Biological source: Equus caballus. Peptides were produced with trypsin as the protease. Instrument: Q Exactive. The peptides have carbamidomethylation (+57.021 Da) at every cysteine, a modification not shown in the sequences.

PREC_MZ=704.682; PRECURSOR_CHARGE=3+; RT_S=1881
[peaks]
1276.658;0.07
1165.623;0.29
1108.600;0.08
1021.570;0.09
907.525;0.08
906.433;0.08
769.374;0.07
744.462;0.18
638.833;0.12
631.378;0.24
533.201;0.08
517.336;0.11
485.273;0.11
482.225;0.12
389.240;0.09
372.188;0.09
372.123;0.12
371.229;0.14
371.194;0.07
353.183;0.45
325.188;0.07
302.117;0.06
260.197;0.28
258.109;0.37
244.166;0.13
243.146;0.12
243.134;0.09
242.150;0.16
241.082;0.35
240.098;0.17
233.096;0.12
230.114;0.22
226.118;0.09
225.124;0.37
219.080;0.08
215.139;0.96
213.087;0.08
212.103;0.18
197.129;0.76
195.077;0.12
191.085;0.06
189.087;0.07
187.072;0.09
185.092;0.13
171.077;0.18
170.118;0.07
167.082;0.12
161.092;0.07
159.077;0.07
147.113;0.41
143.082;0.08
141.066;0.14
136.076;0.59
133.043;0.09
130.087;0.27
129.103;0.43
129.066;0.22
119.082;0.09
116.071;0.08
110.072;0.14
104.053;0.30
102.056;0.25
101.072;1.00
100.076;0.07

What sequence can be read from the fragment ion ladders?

Taking the precursor at m/z 704.682 with its charge of 3+, we get a neutral mass of 2111.024 Da.

y series, read from the C-terminus, starting from water plus a proton (19.018):
y1 147.113: +128.095 = K
y2 260.197: +113.084 = L/I
y3 389.240: +129.043 = E
y4 517.336: +128.096 = K
y5 631.378: +114.042 = N
y6 744.462: +113.084 = L/I
y7 907.525: +163.063 = Y
y8 1021.570: +114.045 = N
y9 1108.600: +87.030 = S
y10 1165.623: +57.023 = G
Subtract the last y ion from the whole peptide (MH+): 946.41 = a stretch of undetermined residues

Starting from a proton (1.007), the b series reads from the N-terminus:
b2 243.134: +242.127 = a gap consistent with E + L/I, or K + N
b3 371.194: +128.060 = Q

Joining the ladders at b 371.194 and y 1165.623: 576.22 = a stretch of undetermined residues

Result: <242.127>Q<576.22>GSNYLNKELK, incomplete where a mass is shown. Mass does not tell L from I, so L stands for either.

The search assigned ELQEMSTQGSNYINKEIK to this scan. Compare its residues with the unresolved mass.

- EL: calculated 242.127, observed 242.127
- EMSTQ: calculated 576.221, observed 576.22
The peptide's calculated mass is 2111.020 Da.

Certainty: 0.99
Peak labels:
| m/z | ion |
|---|---|
| 101.072 | Q immonium |
| 102.056 | a1 |
| 104.053 | M immonium |
| 129.103 | y1-H2O |
| 130.087 | y1-NH3 |
| 136.076 | Y immonium |
| 147.113 | y1 |
| 161.092 | int ST-CO |
| 171.077 | int ST-H2O |
| 189.087 | int ST |
| 191.085 | int MS-CO |
| 212.103 | int TQ-H2O |
| 215.139 | a2 |
| 219.080 | int MS |
| 225.124 | b2-H2O |
| 230.114 | int TQ |
| 240.098 | int QE-H2O |
| 242.150 | int LQ |
| 243.134 | b2 |
| 243.146 | int NK |
| 258.109 | int QE |
| 260.197 | y2 |
| 353.183 | b3-H2O |
| 371.194 | b3 |
| 371.229 | y3-H2O |
| 372.188 | int NKE |
| 389.240 | y3 |
| 482.225 | b4-H2O |
| 485.273 | int INKE |
| 517.336 | y4 |
| 631.378 | y5 |
| 638.833 | y11-NH3++ |
| 744.462 | y6 |
| 907.525 | y7 |
| 1021.570 | y8 |
| 1108.600 | y9 |
| 1165.623 | y10 |
| 1276.658 | y11-NH3 |